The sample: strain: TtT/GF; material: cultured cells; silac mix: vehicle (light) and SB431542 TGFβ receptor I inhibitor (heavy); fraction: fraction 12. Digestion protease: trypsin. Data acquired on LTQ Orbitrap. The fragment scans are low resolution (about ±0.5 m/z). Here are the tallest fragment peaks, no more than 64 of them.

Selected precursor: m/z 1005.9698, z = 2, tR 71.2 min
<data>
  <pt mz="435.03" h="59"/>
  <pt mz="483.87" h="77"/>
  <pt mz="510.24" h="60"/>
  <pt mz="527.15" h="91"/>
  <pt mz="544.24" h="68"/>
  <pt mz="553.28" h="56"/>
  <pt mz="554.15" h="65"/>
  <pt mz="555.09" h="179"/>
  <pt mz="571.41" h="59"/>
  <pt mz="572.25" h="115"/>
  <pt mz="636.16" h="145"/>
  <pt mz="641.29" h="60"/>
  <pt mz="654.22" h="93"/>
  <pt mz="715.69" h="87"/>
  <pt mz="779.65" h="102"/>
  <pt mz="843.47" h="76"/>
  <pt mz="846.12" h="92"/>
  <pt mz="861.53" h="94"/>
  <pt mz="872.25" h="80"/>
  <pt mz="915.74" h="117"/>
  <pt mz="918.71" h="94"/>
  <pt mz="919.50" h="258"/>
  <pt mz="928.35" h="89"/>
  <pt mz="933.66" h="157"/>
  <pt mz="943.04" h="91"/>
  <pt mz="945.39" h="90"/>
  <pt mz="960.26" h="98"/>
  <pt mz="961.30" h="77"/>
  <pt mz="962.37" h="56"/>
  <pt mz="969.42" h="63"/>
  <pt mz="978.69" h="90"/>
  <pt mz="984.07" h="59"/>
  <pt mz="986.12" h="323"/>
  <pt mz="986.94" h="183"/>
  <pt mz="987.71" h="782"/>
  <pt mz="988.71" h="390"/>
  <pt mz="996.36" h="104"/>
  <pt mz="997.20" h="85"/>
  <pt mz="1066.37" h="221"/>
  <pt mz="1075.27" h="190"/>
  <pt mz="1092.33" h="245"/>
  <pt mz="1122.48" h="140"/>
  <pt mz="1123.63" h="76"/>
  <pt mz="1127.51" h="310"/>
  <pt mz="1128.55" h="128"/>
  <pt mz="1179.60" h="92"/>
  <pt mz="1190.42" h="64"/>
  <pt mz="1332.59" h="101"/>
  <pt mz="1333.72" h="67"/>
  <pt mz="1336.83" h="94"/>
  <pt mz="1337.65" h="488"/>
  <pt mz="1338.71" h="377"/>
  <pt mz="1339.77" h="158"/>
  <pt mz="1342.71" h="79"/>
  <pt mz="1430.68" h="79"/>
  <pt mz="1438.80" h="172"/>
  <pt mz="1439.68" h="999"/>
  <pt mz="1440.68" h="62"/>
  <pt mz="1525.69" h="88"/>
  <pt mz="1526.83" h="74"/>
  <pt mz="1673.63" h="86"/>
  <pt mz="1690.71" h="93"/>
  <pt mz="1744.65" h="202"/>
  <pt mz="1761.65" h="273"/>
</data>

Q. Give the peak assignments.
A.
919.50 y_9
1066.37 y_10
1179.60 y_11
1342.71 y_12
1439.68 y_13
435.03 b_3
572.25 b_4
945.39 b_7
1092.33 b_8
1430.68 b_12
715.69 b_12++
1761.65 b_15
554.15 b_4-H2O
555.09 b_4-NH3
928.35 b_7-NH3
1075.27 b_8-NH3
1673.63 b_14-NH3
1744.65 b_15-NH3
544.24 a_4
641.29 a_5
846.12 y_15++ or b_14++
1690.71 y_15 or b_14
1440.68 y_13 isotope

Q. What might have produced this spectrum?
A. C[Carbamidomethyl]C[Carbamidomethyl]NHPYLFPVAAMEAPK[Label:13C(6)]
Certainty: secure, 99%